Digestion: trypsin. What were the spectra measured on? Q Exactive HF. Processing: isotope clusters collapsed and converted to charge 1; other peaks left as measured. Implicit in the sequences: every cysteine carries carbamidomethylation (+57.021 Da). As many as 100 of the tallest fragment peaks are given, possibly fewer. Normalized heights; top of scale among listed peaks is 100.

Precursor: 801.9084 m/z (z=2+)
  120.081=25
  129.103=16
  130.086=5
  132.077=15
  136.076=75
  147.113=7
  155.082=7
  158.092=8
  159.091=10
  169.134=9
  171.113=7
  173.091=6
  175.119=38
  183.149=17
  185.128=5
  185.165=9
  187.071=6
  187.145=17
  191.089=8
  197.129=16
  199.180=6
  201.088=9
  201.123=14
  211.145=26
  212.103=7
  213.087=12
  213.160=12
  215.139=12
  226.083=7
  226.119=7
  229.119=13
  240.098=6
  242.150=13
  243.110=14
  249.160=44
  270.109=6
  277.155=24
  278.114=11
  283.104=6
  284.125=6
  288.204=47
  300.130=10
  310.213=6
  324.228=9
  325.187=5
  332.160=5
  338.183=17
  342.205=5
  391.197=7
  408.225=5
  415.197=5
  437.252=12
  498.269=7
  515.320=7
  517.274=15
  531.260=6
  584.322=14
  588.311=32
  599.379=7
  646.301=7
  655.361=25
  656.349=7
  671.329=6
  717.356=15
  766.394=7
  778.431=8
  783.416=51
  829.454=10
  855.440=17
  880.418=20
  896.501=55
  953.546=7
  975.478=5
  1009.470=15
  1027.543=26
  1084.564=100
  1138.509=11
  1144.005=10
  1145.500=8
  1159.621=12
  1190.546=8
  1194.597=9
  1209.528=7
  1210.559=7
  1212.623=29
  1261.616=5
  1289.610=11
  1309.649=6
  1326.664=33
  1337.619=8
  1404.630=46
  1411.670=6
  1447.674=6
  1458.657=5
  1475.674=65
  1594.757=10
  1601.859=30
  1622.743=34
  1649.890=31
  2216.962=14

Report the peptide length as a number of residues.
Its length is 13 residues.

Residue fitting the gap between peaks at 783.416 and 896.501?
gap=113.085; residue=leucine or isoleucine (L/I); residue mass=113.084

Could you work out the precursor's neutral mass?
Result 1601.802 Da; calc: (m/z − 1.00728) × 2.

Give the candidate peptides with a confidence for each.
LYNQGMIQAFVYR, probability 99%

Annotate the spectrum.
1084.564: y9+
136.076: Imm-Y
896.501: y7+
783.416: y6+
249.160: a2+
175.119: y1+
1326.664: y11+
1212.623: y10+
1027.543: y8+
120.081: Imm-F
655.361: y5+
277.155: b2+
338.183: y2+
584.322: y4+
437.252: y3+
300.130: NQG internal
158.092: y1-NH3+
391.197: b3+
766.394: y6-NH3+
1411.670: b12-NH3+
1309.649: y11-NH3+